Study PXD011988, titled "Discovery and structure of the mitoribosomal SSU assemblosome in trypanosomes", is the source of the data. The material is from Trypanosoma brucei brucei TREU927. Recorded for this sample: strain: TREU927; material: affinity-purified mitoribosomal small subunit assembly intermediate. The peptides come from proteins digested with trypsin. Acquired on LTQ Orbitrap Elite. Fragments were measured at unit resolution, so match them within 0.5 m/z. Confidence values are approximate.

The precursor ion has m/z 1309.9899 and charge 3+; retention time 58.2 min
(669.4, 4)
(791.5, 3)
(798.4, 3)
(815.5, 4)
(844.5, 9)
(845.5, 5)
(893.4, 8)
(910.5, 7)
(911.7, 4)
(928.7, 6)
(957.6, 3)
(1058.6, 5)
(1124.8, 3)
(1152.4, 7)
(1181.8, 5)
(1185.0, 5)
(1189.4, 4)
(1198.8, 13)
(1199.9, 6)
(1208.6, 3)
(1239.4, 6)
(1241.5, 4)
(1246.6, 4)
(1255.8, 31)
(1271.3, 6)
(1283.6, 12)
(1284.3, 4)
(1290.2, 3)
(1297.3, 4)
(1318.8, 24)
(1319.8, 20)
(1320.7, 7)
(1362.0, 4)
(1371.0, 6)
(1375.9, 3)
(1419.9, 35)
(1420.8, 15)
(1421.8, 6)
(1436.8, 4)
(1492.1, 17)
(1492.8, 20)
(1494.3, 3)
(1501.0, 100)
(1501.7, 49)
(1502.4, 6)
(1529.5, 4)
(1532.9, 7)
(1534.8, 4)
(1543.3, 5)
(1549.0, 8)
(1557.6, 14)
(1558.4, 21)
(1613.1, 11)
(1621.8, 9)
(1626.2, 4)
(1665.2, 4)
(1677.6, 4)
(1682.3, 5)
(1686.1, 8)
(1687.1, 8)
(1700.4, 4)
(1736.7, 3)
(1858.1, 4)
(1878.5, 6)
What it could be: {"TLTEIEQLPFQSTHNTSDESHITPYTLGSVAAGVQR": 0.90}
Modifications: none; Precursor mass error: +4.9 ppm; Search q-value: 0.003
Annotated peaks:
(669.4, 4) = b6-H2O
(791.5, 3) = ?
(798.4, 3) = b7-NH3
(815.5, 4) = b7
(844.5, 9) = y9
(845.5, 5) = y9 isotope
(893.4, 8) = ?
(910.5, 7) = b8-H2O
(911.7, 4) = ?
(928.7, 6) = b8
(957.6, 3) = y10
(1058.6, 5) = y11
(1124.8, 3) = ?
(1152.4, 7) = y22(2+)
(1181.8, 5) = ?
(1185.0, 5) = ?
(1189.4, 4) = ?
(1198.8, 13) = b21(2+)
(1199.9, 6) = ?
(1208.6, 3) = ?
(1239.4, 6) = ?
(1241.5, 4) = ?
(1246.6, 4) = ?
(1255.8, 31) = ?
(1271.3, 6) = y24(2+)
(1283.6, 12) = b11-NH3
(1284.3, 4) = ?
(1290.2, 3) = ?
(1297.3, 4) = ?
(1318.8, 24) = y13
(1319.8, 20) = y13 isotope
(1320.7, 7) = ?
(1362.0, 4) = ?
(1371.0, 6) = ?
(1375.9, 3) = ?
(1419.9, 35) = y14
(1420.8, 15) = y14 isotope
(1421.8, 6) = ?
(1436.8, 4) = ?
(1492.1, 17) = y28-H2O(2+) or y28-NH3(2+)
(1492.8, 20) = ?
(1494.3, 3) = ?
(1501.0, 100) = y28(2+)
(1501.7, 49) = ?
(1502.4, 6) = ?
(1529.5, 4) = ?
(1532.9, 7) = y15
(1534.8, 4) = ?
(1543.3, 5) = ?
(1549.0, 8) = ?
(1557.6, 14) = y29(2+)
(1558.4, 21) = ?
(1613.1, 11) = ?
(1621.8, 9) = ?
(1626.2, 4) = ?
(1665.2, 4) = ?
(1677.6, 4) = ?
(1682.3, 5) = ?
(1686.1, 8) = y31(2+)
(1687.1, 8) = ?
(1700.4, 4) = ?
(1736.7, 3) = ?
(1858.1, 4) = ?
(1878.5, 6) = ?